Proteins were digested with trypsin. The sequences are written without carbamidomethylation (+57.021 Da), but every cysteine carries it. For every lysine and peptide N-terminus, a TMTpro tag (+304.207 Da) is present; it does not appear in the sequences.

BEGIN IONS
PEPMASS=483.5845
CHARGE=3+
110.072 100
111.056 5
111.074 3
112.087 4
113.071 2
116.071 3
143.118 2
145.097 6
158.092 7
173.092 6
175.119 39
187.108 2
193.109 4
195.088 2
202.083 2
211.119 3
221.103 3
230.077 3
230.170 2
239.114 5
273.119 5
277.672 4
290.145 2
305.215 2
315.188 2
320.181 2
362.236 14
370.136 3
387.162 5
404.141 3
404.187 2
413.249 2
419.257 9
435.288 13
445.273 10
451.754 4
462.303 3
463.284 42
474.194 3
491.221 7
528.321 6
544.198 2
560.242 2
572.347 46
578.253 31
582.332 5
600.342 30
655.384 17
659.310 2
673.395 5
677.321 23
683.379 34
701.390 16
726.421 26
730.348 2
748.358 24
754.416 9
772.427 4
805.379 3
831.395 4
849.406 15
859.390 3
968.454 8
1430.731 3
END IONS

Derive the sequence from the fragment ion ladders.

The uncharged mass of the precursor at m/z 483.5845 (3+) is 1447.732 Da.

Start at 19.018 (water plus a proton) and follow the y series from the C-terminus:
y1 175.119: +156.101 = R
y2 290.145: +115.026 = D
y3 404.187: +114.042 = N
y4 491.221: +87.034 = S
y5 578.253: +87.032 = S
y6 677.321: +99.068 = V
y7 748.358: +71.037 = A
y8 849.406: +101.048 = T
From the last y ion up to MH+: 599.33 = a stretch that the mass alone does not identify

b ladder from the N-terminus, baseline proton = 1.007:
b1 362.236: +361.229 = G with the terminal +304.21
b2 463.284: +101.048 = T
b3 600.342: +137.058 = H
b4 701.390: +101.048 = T
b5 772.427: +71.037 = A

The peptide assignment is GTHTAVSSNDR, for which the calculated mass is 1447.734 Da.

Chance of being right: 0.99
Fragment matches: y1 = 175.119 | y2 = 290.145 | y3 = 404.187 | y4 = 491.221 | y5 = 578.253 | y6 = 677.321 | y7 = 748.358 | y8 = 849.406 | b1 = 362.236 | b2 = 463.284 | b3 = 600.342 | b4 = 701.390 | b5 = 772.427 | y1-NH3 = 158.092 | y2-NH3 = 273.119 | y3-NH3 = 387.162 | y4-NH3 = 474.194 | y5-H2O = 560.242 | y6-H2O = 659.310 | y7-H2O = 730.348 | y8-H2O = 831.395 | y9-H2O = 968.454 | b2-H2O = 445.273 | b3-H2O = 582.332 | b4-H2O = 683.379 | b5-H2O = 754.416 | a2 = 435.288 | a3 = 572.347 | a4 = 673.395 | int(TA-CO) = 145.097 | int(TA) = 173.092 | int(VS) = 187.108 | int(SN) = 202.083 | int(TH-CO) = 211.119 | int(TH-H2O) = 221.103 | int(ND) = 230.077 | int(TH) = 239.114 | int(SSND) = 404.141 | immonium H = 110.072 | immonium R-NH3 = 112.087 | tag ion = 305.215 | immonium H iso1 = 111.074